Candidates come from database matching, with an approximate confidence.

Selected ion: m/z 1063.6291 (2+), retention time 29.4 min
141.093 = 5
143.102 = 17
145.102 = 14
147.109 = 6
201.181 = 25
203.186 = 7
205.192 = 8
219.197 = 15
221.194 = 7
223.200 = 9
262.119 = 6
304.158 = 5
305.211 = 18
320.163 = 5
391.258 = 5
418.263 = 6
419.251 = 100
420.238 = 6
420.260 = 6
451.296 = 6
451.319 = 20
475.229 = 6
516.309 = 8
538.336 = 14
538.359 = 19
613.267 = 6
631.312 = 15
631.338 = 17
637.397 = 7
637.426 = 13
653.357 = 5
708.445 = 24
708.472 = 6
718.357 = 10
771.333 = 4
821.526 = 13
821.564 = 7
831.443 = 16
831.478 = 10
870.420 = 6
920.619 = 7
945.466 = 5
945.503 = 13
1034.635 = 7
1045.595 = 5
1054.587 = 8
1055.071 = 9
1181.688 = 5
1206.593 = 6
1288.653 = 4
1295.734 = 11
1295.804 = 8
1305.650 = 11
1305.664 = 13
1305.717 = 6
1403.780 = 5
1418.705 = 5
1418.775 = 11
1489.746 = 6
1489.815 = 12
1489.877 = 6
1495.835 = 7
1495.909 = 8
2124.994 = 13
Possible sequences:
* (itraq8)-NPDSINFNVIAVSK(itraq8) (99%)
Matched intensity: 52%
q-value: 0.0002
From protein: Ubiquitin carboxyl-terminal hydrolase (Ahy_Scaffold1g107082, A0A444WUD8)
Residues: 220-233
Taxon: Arachis hypogaea
Residues whose order the peaks leave open: none
Labelled peaks: 262.119 is internal-NF, 305.211 is cleaved tag, 391.258 is a1, 419.251 is b1, 451.319 is y1, 475.229 is internal-NFNV, 516.309 is b2, 538.359 is y2, 631.338 is b3, 637.426 is y3, 708.445 is y4, 718.357 is b4, 821.526 is y5, 831.443 is b5, 920.619 is y6, 945.503 is b6, 1034.635 is y7, 1054.587 is p-H2O²⁺, 1206.593 is b8, 1288.653 is b9-NH3, 1305.664 is b9, 1418.775 is b10, 1489.815 is b11

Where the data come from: Derived from Arachis hypogaea. Peptides were generated by digestion with trypsin. The spectra were recorded on TripleTOF 5600.